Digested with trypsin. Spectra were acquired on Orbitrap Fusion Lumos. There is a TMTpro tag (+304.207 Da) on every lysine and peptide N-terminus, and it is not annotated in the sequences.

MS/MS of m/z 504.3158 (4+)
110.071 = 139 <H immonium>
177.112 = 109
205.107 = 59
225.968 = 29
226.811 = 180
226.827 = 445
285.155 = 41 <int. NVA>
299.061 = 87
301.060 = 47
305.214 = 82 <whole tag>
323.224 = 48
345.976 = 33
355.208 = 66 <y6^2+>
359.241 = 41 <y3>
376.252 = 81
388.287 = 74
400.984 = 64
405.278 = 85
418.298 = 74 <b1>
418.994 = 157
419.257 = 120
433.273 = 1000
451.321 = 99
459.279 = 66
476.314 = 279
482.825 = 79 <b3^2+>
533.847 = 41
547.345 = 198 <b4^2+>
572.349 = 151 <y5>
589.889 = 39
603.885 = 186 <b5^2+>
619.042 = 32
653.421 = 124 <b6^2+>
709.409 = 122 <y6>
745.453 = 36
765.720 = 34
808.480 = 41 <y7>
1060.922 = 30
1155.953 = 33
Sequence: LNKELVHNVALR [0.99]
Formula: C78[13C]14H158N22[15N]4O23 | Theoretical neutral mass: 2013.2344 Da | Mass error: -0.2 ppm | Intensity explained: 29% | Bonds covered: 7 of 11 | Order not shown by the fragments: N2-K3, N8-V9, A10-R12